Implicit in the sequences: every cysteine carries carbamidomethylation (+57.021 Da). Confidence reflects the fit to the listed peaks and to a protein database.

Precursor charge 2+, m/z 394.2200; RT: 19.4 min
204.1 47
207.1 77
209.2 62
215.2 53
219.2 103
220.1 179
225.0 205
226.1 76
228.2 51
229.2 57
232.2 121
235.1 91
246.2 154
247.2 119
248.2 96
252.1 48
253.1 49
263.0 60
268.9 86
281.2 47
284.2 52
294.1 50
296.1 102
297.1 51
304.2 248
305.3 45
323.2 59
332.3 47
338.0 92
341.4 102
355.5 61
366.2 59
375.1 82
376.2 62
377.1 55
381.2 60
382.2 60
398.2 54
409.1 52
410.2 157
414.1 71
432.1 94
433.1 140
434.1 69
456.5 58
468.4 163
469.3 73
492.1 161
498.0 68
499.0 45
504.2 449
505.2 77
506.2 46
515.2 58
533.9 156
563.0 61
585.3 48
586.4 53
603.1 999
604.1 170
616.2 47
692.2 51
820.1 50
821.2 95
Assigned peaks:
b3	284.2
y2	304.2
y3	433.1
y4	504.2
y4 isotope	505.2
y5	603.1
y5 isotope	604.1
Peptide call: AIVAEER, strong, 90%
Precursor mass error: +2.4 ppm
Explained intensity: 32%
Bond coverage: 4 of 6
Protein: Lon protease 1 (lon1, P37945)
Protein positions: 557-563
Species: Bacillus subtilis
Measured neutral mass: 786.425 Da
Residues whose order the peaks leave open: A1-I2, E6-R7

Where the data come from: Species of origin: Bacillus subtilis subsp. subtilis NCIB 3610 = ATCC 6051 = DSM 10. Digest: trypsin. Note that fragmentation was by HCD. The fragment scans are low resolution (about ±0.5 m/z).